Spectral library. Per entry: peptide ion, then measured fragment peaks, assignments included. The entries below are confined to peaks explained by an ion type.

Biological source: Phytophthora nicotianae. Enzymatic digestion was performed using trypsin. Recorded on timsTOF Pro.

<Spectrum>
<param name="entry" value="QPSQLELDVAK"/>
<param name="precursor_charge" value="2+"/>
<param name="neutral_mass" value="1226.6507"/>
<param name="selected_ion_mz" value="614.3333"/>
<mz_array>313.1520 317.2230 424.1830 432.2480 537.2710 545.3340 656.3710 665.3300 666.3140 674.3750 778.4190 787.4610 893.4410 897.5130 898.4930 911.4490 915.5230 985.5260 992.5070 1002.5600 1063.5540 1099.6060 1227.6591</mz_array>
<intensity_array>0.071 0.077 0.327 0.162 0.247 0.251 0.120 0.068 0.212 0.857 0.098 1.000 0.362 0.086 0.169 0.085 0.107 0.370 0.254 0.391 0.105 0.166 0.549</intensity_array>
<assignment>"b3" "y3" "b4-NH3" "y4" "b5-NH3" "y5" "y6-H2O" "b6-H2O" "b6-NH3" "y6" "b7-H2O" "y7" "b8-H2O" "y8-H2O" "y8-NH3" "b8" "y8" "y9-NH3" "b9-H2O" "y9" "b10-H2O" "y10" "precursor"</assignment>
</Spectrum>
How sure: high, 99%

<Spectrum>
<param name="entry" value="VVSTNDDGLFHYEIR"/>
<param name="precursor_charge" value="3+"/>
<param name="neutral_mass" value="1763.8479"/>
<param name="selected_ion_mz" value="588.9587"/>
<mz_array>288.2020 417.2470 580.3090 632.8050 633.3070 717.3710 864.4390 977.5200 1034.5480 1149.5540 1264.6060 1361.6340 1378.6560 1461.6810 1479.6890 1548.7040 1566.7260 1647.7770 1665.7800</mz_array>
<intensity_array>0.021 0.019 0.093 0.022 0.031 0.127 0.157 0.039 0.113 0.069 0.032 0.025 0.208 0.032 0.203 0.123 1.000 0.037 0.183</intensity_array>
<assignment>"y2" "y3" "y4" "y10(2+)" "y10(2+) iso1" "y5" "y6" "y7" "y8" "y9" "y10" "y11-NH3" "y11" "y12-H2O" "y12" "y13-H2O" "y13" "y14-H2O" "y14"</assignment>
</Spectrum>
How sure: high, 99%

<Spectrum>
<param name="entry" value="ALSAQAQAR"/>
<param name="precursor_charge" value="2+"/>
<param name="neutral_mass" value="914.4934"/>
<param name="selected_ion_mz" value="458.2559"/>
<mz_array>374.2120 445.2520 449.2530 556.2930 573.3130 644.3540 713.3730 714.3580 731.3830</mz_array>
<intensity_array>0.020 0.090 0.016 0.029 0.229 0.219 0.058 0.062 1.000</intensity_array>
<assignment>"y3" "y4" "precursor-H2O(2+)" "y5-NH3" "y5" "y6" "y7-H2O" "y7-NH3" "y7"</assignment>
</Spectrum>
How sure: high, 99%

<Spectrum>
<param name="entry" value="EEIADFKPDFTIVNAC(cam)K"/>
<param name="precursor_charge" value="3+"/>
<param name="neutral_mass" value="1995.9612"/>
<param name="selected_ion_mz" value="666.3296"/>
<mz_array>372.1760 425.2040 492.2180 558.2400 591.2930 660.3210 704.3770 952.4910 1028.4690 1164.5640 1175.5160 1275.5800 1439.7300 1554.7600 1625.8020 1738.8770</mz_array>
<intensity_array>0.030 0.028 0.053 0.059 0.176 0.027 0.204 0.030 0.032 0.052 0.038 0.037 0.247 0.333 1.000 0.405</intensity_array>
<assignment>"b3" "b4-H2O" "y4" "b5" "y5" "precursor-H2O(3+)" "y6" "y8" "b9-NH3" "y10" "b10-NH3" "b11-H2O" "y12" "y13" "y14" "y15"</assignment>
</Spectrum>
How sure: high, 99%